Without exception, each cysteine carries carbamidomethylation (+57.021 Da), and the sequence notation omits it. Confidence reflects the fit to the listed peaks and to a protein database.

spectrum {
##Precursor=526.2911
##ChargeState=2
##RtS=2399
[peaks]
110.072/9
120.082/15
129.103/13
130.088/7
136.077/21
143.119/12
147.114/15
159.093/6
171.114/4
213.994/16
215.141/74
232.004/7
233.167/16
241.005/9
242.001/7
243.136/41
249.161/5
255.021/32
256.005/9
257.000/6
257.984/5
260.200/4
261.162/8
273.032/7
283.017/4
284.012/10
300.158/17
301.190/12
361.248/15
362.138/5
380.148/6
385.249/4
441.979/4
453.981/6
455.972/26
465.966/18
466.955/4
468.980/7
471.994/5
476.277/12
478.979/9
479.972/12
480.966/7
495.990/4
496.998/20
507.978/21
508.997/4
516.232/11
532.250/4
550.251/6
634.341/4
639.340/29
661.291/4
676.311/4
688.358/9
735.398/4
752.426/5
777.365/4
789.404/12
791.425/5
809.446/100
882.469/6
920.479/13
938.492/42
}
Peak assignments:
147.114 → y1 +K
260.200 → y2 +L
361.248 → y3 +T
476.277 → y4 +D
639.340 → y5 +Y
752.426 → y6 +I
809.446 → y7 +G
938.492 → y8 +E
243.136 → b2 +IE
300.158 → b3 +G
129.103 → y1-H2O
130.088 → y1-NH3
735.398 → y6-NH3
920.479 → y8-H2O
215.141 → a2
143.119 → int. GI-CO
171.114 → int. GI
362.138 → int. YDT-H2O
380.148 → int. YDT
136.077 → imm. Y
ID: IEGIYDTLK (secure, 99%)
Modified residues: none | Monoisotopic mass: 1050.5597 Da | Intensity explained: 52% | Taxon: Homo sapiens

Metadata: Sample: Homo sapiens. Acquired with HCD fragmentation.